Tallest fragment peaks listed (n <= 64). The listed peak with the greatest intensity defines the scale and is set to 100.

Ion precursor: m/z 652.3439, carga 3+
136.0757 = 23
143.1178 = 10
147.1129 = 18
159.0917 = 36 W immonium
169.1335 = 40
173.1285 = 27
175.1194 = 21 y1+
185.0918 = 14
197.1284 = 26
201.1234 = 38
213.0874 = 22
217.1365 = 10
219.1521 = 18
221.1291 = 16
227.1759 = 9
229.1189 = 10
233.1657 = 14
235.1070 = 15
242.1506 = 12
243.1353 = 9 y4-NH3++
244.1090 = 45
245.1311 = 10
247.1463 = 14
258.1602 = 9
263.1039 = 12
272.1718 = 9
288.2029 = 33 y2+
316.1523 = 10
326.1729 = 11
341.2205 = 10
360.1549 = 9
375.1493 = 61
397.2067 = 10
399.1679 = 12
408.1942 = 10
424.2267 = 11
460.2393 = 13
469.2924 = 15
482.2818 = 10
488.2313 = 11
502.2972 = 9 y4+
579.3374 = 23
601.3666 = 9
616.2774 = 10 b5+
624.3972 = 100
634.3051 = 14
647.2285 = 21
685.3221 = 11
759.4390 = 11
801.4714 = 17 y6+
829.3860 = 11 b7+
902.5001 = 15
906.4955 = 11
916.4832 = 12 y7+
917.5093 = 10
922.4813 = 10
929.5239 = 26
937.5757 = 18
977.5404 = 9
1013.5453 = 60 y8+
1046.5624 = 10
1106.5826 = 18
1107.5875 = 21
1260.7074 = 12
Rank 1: C(+71.04)LAQEVNIPDWIVDLR
Probability correct: 0.65
Alternatives: none in contention
Neutral mass: 1954.010 Da

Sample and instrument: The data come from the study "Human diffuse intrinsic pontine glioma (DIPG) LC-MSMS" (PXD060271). Organism of origin: Homo sapiens. Sample details: material: cells; extract: anti-Flag immunoprecipitation. Proteolysis was carried out with trypsin. MS2 spectra: HCD, acquired on Q Exactive HF.